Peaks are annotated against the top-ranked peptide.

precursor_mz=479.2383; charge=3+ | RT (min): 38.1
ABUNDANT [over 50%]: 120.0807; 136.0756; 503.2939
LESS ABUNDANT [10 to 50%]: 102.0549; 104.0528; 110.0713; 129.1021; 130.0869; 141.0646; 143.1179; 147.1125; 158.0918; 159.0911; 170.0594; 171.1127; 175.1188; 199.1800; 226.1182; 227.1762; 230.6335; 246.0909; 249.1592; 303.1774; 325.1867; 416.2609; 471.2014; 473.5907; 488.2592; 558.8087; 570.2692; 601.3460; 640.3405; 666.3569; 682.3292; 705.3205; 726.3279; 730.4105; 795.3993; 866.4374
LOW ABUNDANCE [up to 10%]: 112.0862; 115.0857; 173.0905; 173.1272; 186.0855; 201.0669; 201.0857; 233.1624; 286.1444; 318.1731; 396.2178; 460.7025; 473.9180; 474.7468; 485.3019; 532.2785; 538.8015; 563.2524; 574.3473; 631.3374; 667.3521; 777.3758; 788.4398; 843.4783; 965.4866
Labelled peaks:
immonium E: 102.0549
immonium M: 104.0528
immonium R-NH3: 112.0862
immonium Y: 136.0756
y1-NH3: 158.0918
y1: 175.1188
b2: 246.0909
y2: 303.1774
internal PQV: 325.1867
y3: 416.2609
b4: 471.2014
y8-NH3++: 474.7468
y4: 503.2939
b5: 570.2692
y5: 666.3569
y6: 795.3993
y7: 866.4374
Leading candidate: MNPQVAEYSIQR (prob. 0.99)
PTMs: none | Elemental formula: C61H98N18O20S | Theoretical neutral mass: 1434.6925 Da | Error: +0.4 ppm | Share of listed intensity explained: 40% | Bonds covered: 9 of 11 | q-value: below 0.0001 | Measured neutral mass: 1434.693 Da

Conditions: This one is from Maribacter sp. MAR_2009_72. The sample: strain: MAR_2009_72 (DSM 29384); material: cells; medium: HaHa_100V with 0.3 g/L casamino acids; treatment: galactose; dose: 2 g/L; time: harvest at OD600 0.25. The digest was prepared with trypsin. Instrument: Q Exactive HF, HCD.